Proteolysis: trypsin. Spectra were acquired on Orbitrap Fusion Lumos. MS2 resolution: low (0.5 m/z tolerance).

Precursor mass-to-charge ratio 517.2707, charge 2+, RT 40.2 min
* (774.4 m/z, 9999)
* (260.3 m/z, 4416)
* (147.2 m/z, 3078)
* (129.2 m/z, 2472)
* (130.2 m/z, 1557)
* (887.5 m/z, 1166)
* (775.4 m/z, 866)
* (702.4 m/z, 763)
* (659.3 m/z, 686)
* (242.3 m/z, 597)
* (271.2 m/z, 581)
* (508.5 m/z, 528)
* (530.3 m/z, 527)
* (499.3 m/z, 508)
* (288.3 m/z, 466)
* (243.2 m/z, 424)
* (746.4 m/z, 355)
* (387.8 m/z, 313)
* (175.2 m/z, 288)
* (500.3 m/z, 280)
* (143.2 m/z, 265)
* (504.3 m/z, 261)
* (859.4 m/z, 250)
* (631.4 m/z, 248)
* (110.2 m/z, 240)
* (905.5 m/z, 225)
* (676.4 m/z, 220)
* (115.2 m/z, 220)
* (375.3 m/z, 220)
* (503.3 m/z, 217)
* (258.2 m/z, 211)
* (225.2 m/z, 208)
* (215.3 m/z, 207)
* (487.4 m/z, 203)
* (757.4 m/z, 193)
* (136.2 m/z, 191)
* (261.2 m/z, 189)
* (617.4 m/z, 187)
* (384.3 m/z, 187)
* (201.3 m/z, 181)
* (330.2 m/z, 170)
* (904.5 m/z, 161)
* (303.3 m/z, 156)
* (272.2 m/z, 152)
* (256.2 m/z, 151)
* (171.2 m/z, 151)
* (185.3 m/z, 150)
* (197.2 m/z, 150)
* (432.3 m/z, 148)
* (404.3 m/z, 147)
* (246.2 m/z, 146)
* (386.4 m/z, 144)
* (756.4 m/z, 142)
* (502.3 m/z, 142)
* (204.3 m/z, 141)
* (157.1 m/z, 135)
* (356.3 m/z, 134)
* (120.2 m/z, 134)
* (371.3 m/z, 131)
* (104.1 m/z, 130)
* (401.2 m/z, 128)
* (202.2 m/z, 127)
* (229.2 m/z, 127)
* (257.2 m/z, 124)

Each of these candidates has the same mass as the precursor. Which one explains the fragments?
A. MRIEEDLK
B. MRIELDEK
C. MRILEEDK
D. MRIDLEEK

A: MRIEEDLK.

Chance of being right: 0.99
Annotation:
129.2,y1-18
147.2,y1
242.3,y2-18
260.3,y2
271.2,b2-17
288.3,b2
375.3,y3
504.3,y4
530.3,b4
631.4,a5
659.3,b5
774.4,b6
775.4,b6 M+1
887.5,b7